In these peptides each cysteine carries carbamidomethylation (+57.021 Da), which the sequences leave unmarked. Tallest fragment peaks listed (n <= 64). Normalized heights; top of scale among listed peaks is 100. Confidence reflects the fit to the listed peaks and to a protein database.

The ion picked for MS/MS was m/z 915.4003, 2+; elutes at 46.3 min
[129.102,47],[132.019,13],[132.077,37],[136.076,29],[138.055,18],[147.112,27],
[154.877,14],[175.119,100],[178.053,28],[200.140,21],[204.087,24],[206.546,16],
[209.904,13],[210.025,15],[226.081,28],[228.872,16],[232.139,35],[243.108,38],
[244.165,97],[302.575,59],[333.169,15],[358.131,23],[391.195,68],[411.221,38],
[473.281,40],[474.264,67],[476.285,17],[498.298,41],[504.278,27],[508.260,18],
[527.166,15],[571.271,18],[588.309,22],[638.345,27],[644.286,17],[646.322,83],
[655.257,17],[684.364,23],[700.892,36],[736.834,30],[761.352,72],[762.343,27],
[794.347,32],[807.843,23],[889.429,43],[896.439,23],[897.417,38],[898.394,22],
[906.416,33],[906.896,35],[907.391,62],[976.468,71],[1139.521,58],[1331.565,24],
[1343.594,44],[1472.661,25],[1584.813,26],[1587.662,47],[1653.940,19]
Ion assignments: 175.119 y1+ | 232.139 y2+ | 474.264 y4+ | 646.322 y6+ | 761.352 y7+ | 889.429 y8+ | 976.468 y9+ | 1139.521 y10+ | 1472.661 y13+ | 736.834 y13++ | 1587.662 y14+ | 794.347 y14++ | 243.108 b2+ | 358.131 b3+ | 226.081 b2-NH3+ | 527.166 b5-NH3+ | 906.896 precursor-NH3++ | 136.076 immonium Y | 907.391 precursor-NH3++ isotope
Peptide call: NQDEGFYSKDGDLEGR
Posterior probability: 0.99
Modifications: none
Theoretical neutral mass: 1828.7864 Da
Precursor error: -0.2 ppm
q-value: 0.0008
Protein match: F-box domain-containing protein (GEV33_008839, A0A8J6HHY2)
Position in protein: 44-59
Species: Tenebrio molitor
Residues whose order the peaks leave open: N1-Q2, E4-F6, G11-D12, L13-E14

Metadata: Material from Tenebrio molitor was analysed. Experimental condition: material: ovary; time: 1 days post-eclosion. Proteolytic enzyme: trypsin. The spectra come from Q Exactive HF, and fragmentation was by HCD.